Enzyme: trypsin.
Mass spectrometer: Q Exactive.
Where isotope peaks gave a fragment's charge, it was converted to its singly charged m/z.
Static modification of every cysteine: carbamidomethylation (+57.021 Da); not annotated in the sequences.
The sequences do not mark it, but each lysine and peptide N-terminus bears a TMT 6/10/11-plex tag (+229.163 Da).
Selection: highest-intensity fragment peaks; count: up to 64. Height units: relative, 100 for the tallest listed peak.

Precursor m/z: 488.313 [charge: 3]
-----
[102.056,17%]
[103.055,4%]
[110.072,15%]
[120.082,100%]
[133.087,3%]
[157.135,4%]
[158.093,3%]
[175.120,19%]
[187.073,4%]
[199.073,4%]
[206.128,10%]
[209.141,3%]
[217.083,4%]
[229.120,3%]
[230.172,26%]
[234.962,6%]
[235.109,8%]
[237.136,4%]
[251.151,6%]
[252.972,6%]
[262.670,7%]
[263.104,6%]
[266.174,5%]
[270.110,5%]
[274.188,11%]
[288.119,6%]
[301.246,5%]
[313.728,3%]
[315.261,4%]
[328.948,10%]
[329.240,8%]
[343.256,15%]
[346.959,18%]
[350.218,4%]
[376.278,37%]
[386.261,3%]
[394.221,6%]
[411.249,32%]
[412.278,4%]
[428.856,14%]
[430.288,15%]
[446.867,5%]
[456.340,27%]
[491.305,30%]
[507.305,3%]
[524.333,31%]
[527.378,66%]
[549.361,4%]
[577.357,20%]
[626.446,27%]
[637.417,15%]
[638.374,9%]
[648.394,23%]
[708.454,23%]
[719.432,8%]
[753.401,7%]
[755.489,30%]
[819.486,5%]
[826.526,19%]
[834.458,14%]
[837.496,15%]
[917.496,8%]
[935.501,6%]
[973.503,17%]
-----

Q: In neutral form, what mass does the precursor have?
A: 1461.917 Da, obtained as 3 × (m/z − 1.00728).

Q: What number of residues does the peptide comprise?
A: It contains 11 residues.

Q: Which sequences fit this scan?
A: LLAVEALLHVR (confidence 0.99)

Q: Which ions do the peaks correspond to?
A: [(175.120, "y(1) +R"), (274.188, "y(2) +V"), (411.249, "y(3) +H"), (206.128, "y(3) 2+"), (524.333, "y(4) +L"), (262.670, "y(4) 2+"), (637.417, "y(5) +L"), (708.454, "y(6) +A"), (837.496, "y(7) +E"), (343.256, "b(1) +L"), (456.340, "b(2) +L"), (527.378, "b(3) +A"), (626.446, "b(4) +V"), (755.489, "b(5) +E"), (826.526, "b(6) +A"), (158.093, "y(1)-NH3"), (394.221, "y(3)-NH3"), (507.305, "y(4)-NH3"), (819.486, "y(7)-H2O"), (315.261, "a(1)"), (209.141, "int(HV-CO)"), (229.120, "int(VE)"), (237.136, "int(HV)"), (251.151, "int(LH)"), (350.218, "int(LHV)"), (102.056, "E immonium"), (110.072, "H immonium"), (230.172, "tag ion")]

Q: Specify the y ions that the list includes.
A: y1, y2, y3, y4, y5, y6 and y7.

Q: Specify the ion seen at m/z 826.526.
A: m/z 826.526 is due to b(6), that is, the first 6 residues (LLAVEA), charge 1+.

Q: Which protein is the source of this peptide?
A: Cytosine deaminase (codA, Q0K0U6), residues 126 to 136.

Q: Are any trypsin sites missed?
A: Zero.